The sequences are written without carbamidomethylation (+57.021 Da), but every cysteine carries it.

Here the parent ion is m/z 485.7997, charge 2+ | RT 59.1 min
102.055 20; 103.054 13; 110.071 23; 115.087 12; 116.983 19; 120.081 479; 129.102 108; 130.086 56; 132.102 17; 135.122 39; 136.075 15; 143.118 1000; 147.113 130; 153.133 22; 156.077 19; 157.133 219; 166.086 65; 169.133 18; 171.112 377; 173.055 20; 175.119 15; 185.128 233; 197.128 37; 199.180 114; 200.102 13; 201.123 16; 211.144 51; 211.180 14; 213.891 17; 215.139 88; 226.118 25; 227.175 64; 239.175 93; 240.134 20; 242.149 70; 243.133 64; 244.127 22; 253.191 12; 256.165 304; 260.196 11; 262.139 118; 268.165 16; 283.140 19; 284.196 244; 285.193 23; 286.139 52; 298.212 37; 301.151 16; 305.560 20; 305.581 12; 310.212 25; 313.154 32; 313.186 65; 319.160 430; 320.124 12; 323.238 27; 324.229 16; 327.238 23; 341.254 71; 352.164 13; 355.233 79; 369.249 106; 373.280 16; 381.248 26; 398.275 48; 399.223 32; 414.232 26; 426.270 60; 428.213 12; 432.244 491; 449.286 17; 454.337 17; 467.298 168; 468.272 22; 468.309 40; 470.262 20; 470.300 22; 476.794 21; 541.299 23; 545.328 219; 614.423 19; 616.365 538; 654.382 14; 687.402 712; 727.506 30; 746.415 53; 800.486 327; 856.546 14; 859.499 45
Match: GLLAAILGDK
Estimated confidence: 0.99
Elemental formula: C44H79N11O13; Calculated mass: 969.5859 Da; Precursor error: -1.1 ppm; Matched intensity: 74%; Backbone bonds with an ion: 8 of 9; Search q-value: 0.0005; Protein: NADH dehydrogenase [ubiquinone] 1 alpha subcomplex subunit 10, mitochondrial (Ndufa10, Q99LC3); Position in protein: 39-48; Taxon: Mus musculus
What each peak is: 147.113 y1 | 262.139 y2 | 319.160 y3 | 432.244 y4 | 545.328 y5 | 616.365 y6 | 687.402 y7 | 800.486 y8 | 171.112 b2 | 284.196 b3 | 355.233 b4 | 426.270 b5 | 129.102 y1-H2O | 130.086 y1-NH3 | 244.127 y2-H2O | 301.151 y3-H2O | 414.232 y4-H2O | 143.118 a2 | 327.238 a4 | 398.275 a5 | 476.794 p-H2O^2 | 157.133 int(LA-CO) | 173.055 int(GD) | 185.128 int(LA) | 199.180 int(LL-CO) | 227.175 int(LL) | 256.165 int(LAA) | 286.139 int(LGD) | 298.212 int(LLA) | 369.249 int(LLAA) | 399.223 int(ILGD)

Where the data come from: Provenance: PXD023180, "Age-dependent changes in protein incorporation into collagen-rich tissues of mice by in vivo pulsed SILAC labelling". This sample is of Mus musculus origin. Conditions of this sample: treatment: pulsed SILAC heavy lysine diet. Digestion protease: trypsin. Method used for fragmentation: HCD.